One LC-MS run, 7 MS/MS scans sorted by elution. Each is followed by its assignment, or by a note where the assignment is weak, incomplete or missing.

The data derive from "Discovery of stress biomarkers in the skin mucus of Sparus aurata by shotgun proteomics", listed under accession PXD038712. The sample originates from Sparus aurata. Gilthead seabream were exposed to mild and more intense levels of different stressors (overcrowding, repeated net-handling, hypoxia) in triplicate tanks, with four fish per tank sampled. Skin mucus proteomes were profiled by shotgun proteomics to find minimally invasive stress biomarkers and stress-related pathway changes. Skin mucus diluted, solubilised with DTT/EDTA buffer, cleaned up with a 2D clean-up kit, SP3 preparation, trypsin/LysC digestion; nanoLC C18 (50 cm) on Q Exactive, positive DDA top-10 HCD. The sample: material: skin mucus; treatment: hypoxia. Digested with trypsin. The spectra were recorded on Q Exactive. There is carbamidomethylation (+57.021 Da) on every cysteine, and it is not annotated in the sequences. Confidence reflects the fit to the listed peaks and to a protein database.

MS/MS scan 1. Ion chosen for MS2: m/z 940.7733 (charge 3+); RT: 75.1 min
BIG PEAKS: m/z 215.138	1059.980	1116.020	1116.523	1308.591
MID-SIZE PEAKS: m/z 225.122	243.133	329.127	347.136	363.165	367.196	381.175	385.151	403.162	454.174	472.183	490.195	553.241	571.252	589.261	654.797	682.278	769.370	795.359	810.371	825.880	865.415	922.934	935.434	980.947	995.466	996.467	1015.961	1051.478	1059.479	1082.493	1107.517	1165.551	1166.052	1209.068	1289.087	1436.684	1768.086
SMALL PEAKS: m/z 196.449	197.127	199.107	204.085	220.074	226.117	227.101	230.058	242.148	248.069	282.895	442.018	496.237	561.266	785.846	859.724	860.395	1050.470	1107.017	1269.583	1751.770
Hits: no reliable match

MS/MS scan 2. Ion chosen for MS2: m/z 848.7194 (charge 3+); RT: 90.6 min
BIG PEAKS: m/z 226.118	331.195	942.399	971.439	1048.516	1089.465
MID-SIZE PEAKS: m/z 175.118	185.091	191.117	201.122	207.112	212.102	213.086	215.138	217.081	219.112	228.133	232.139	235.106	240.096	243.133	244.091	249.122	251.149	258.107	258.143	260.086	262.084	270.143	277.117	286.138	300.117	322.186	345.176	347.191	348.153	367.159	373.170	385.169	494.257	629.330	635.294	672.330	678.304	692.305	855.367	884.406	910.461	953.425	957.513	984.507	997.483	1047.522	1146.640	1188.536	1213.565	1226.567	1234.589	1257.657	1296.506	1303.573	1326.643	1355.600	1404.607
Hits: unassigned

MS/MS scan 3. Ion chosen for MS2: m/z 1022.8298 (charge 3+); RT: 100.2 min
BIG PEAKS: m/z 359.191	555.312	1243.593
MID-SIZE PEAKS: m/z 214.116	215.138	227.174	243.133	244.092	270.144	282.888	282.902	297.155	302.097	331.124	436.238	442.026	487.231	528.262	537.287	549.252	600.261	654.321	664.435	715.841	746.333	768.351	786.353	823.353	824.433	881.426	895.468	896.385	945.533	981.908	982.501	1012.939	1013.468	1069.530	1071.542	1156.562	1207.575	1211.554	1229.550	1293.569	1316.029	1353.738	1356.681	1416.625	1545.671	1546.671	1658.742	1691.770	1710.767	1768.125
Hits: unknown

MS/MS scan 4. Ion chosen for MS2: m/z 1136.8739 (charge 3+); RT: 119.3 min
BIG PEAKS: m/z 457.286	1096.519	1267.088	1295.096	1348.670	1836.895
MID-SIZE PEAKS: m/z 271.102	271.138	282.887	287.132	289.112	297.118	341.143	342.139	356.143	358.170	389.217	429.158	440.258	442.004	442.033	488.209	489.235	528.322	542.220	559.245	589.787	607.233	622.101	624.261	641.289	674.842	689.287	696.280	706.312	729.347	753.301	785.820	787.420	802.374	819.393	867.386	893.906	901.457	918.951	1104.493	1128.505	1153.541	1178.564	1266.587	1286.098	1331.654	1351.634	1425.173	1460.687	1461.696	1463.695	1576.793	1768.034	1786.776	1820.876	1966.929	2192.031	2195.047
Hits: unknown

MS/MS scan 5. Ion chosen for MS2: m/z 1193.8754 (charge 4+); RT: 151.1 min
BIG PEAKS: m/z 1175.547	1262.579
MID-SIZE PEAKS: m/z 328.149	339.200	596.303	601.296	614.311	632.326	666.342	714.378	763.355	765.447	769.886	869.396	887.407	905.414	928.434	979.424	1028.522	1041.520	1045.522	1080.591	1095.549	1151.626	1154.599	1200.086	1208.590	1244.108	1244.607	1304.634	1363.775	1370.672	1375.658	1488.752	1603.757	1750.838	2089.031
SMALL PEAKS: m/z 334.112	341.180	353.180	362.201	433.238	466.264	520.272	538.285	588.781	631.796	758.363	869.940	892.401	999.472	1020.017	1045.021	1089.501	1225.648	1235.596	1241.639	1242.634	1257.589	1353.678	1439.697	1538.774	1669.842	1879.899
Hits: unassigned

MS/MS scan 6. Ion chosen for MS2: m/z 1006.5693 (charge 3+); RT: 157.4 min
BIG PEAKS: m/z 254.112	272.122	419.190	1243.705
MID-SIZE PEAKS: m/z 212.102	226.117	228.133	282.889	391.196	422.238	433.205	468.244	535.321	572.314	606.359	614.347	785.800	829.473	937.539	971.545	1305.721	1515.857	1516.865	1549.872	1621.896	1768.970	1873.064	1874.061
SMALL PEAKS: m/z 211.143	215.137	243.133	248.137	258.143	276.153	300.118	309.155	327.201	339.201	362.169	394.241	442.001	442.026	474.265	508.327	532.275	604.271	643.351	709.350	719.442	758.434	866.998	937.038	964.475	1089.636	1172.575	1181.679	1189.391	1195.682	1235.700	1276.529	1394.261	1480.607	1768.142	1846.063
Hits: unassigned

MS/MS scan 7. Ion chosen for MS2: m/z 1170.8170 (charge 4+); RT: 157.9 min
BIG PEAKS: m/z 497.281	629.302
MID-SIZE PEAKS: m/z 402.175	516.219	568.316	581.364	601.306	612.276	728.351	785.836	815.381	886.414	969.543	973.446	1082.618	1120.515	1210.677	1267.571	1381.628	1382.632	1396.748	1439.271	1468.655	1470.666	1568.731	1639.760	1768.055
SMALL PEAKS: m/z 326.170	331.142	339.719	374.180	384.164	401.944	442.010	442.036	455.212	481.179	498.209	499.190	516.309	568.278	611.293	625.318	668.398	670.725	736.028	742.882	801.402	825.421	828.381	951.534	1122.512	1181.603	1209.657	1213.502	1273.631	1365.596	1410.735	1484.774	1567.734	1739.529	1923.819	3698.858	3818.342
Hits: no confident match